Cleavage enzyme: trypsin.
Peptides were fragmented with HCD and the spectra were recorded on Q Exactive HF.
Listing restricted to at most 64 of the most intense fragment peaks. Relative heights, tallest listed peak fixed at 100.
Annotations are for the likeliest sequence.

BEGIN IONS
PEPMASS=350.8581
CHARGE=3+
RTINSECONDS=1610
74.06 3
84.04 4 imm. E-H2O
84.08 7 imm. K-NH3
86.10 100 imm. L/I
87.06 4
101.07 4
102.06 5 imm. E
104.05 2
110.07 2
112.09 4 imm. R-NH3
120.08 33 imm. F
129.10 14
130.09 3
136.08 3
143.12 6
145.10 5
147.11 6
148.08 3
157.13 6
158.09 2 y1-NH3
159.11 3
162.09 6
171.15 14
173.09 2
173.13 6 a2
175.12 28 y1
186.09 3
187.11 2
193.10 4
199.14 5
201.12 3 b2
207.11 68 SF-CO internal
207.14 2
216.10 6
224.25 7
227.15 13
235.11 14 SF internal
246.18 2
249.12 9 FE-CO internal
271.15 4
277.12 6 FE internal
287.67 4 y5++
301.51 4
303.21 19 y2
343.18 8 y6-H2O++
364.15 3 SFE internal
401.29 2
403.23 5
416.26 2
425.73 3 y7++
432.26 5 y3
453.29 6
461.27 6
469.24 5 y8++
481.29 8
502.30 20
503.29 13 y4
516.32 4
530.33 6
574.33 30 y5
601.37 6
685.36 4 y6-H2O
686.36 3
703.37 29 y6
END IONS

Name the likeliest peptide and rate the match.
1. ISFEAAEKR 99%

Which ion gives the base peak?
Assignment for m/z 86.10: imm. L/I, i.e. the immonium ion of leucine or isoleucine.

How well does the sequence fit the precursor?
Calculation gives m/z 350.8575, hence an error of +1.8 ppm.

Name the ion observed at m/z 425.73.
m/z 425.73 represents y7++, namely the last 7 residues (FEAAEKR), charge 2+.

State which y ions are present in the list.
y1, y2, y3, y4, y5, y6, y7 and y8.